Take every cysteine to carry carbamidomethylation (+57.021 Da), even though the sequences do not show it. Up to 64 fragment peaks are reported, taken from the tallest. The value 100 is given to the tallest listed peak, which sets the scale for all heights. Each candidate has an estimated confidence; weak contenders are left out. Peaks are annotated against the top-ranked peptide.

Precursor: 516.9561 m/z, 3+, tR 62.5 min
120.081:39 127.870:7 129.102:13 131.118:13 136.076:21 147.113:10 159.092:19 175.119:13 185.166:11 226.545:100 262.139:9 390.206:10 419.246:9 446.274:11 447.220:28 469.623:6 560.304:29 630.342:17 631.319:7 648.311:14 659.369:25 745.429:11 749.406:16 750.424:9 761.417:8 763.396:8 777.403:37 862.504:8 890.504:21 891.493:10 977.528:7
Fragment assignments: y1 (147.113), y2 (262.139), y3 (390.206), y4 (447.220), y5 (560.304), y6 (659.369), b6 (630.342), b7 (777.403), b8 (890.504), y1-H2O (129.102), a7 (749.406), imm F (120.081), imm Y (136.076)
Assignment: RPYGVGFLVIGQDK
Conf.: 99%
Modifications: none | Molecular formula: C72H113N19O19 | Precursor error: +0.3 ppm | Matched intensity: 50% | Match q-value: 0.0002 | Order not fixed by the main ion series: R1-G6

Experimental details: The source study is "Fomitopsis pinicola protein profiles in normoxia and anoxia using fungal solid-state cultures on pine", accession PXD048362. The biological source of the sample is Fomitopsis pinicola. Peptides were produced with trypsin as the protease. Run on Orbitrap Exploris 480.